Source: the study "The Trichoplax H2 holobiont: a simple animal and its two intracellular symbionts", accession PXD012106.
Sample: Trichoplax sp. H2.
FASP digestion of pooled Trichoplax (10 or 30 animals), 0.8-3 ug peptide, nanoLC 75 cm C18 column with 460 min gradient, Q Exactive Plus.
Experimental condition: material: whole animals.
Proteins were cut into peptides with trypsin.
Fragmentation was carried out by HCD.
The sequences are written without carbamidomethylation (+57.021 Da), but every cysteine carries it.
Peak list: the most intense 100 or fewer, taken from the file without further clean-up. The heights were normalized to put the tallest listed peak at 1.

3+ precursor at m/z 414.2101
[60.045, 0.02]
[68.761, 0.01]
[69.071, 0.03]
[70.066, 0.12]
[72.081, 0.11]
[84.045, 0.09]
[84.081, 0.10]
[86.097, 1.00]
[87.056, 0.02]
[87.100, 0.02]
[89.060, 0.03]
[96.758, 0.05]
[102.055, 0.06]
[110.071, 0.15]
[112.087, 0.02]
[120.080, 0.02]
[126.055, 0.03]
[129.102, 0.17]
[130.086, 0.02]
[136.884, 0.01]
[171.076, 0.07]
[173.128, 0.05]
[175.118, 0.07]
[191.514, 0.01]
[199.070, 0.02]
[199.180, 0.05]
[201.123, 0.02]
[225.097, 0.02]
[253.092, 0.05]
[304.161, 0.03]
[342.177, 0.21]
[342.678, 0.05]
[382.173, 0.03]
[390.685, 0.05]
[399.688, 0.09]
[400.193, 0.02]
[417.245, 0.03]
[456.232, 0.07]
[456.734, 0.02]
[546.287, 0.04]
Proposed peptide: ESLIDHEIER
Reliability: 0.99
Lower-ranked matches: -
PTMs: none
Theoretical neutral mass: 1239.6095 Da
Intensity explained: 72%
Bond coverage: 7 of 9
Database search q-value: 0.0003
Observed mass: 1239.608 Da
Stretches of unproven order: E1-L3
Labelled peaks: 60.045 S immonium | 84.045 E-H2O immonium | 86.097 L/I immonium | 87.100 L/I immonium isotope | 102.055 a(1)+ | 110.071 H immonium | 112.087 R-NH3 immonium | 173.128 int. SL-CO | 175.118 y(1)+ | 199.070 b(2)-H2O+ | 201.123 int. SL | 225.097 int. DH-CO | 253.092 int. DH | 304.161 y(2)+ | 342.177 y(5)++ | 342.678 y(5)++ isotope | 390.685 y(6)-H2O++ | 399.688 y(6)++ | 400.193 y(6)++ isotope | 417.245 y(3)+ | 456.232 y(7)++ | 456.734 y(7)++ isotope | 546.287 y(4)+